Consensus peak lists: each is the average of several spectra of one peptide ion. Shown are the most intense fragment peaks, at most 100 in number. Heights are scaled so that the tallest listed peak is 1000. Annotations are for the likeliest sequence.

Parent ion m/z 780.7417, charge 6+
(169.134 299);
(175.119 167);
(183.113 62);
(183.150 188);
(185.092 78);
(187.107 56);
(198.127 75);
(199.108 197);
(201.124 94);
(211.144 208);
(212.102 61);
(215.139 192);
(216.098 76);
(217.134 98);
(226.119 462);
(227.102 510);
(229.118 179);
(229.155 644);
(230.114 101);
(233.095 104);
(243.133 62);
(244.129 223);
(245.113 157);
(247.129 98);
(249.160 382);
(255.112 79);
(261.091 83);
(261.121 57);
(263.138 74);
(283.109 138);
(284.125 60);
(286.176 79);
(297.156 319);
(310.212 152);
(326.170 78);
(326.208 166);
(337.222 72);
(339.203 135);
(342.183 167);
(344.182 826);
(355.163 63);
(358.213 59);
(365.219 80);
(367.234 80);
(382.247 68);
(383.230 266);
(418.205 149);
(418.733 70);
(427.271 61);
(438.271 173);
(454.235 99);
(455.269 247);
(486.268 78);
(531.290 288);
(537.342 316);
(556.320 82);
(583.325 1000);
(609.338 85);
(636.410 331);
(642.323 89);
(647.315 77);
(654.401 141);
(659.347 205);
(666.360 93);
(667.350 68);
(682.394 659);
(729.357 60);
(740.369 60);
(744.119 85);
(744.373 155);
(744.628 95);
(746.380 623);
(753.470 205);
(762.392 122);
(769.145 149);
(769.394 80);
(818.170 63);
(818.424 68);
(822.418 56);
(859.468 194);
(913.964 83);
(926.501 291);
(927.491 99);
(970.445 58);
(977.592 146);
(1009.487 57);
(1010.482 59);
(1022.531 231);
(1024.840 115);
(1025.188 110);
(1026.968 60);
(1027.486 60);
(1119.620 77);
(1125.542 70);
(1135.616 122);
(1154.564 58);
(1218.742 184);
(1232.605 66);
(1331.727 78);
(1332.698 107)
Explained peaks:
mz,ion
175.119,y1 +R
418.205,y3 +NE
531.290,y4 +L
659.347,y5 +Q
746.380,y6 +S
859.468,y7 +L
1022.531,y8 +Y
1135.616,y9 +I
1331.727,y11 +PV
666.360,y11 2+
642.323,y5-NH3
729.357,y6-NH3
609.338,y10-NH3 2+
249.160,a2
Candidate peptides:
- YIPQAIAQGVAAIIAEAKDEATDGEIREMHGVPVIYLSQLNER, tentative, 60%

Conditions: In terms of species, the sample is from Escherichia coli. Fragmentation type: HCD.